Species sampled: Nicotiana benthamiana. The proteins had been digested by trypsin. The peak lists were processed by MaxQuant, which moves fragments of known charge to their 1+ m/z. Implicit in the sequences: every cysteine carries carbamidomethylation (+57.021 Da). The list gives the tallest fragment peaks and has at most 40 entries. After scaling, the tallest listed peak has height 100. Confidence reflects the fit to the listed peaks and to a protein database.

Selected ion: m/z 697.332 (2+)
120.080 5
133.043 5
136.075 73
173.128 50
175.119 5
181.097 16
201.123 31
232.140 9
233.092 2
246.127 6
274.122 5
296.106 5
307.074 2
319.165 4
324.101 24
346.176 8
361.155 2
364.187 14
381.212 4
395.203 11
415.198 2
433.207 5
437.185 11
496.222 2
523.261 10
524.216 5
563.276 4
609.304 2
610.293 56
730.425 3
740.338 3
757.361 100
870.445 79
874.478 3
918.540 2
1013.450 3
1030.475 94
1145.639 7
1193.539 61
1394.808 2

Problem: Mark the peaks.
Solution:
120.080  imm(F)
133.043  imm(C(cam))
136.075  imm(Y)
173.128  a2
175.119  y1
201.123  b2
232.140  y2
246.127  internal CL-CO
274.122  internal CL
296.106  internal YC-CO
324.101  internal YC
346.176  b3-H2O
364.187  b3
395.203  y3
437.185  internal LYC
496.222  a4
523.261  y4
524.216  b4
610.293  y5
740.338  y6-NH3
757.361  y6
870.445  y7
1013.450  y8-NH3
1030.475  y8
1193.539  y9

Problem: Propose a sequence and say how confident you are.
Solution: SLYCLFSQYGR
Estimated probability: 99%

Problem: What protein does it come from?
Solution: U2 small nuclear ribonucleoprotein B''-like (LOC104240472, A0A1U7Y4A8, Nicotiana sylvestris), residues 30 to 40 (other genes whose proteins hold it: 3).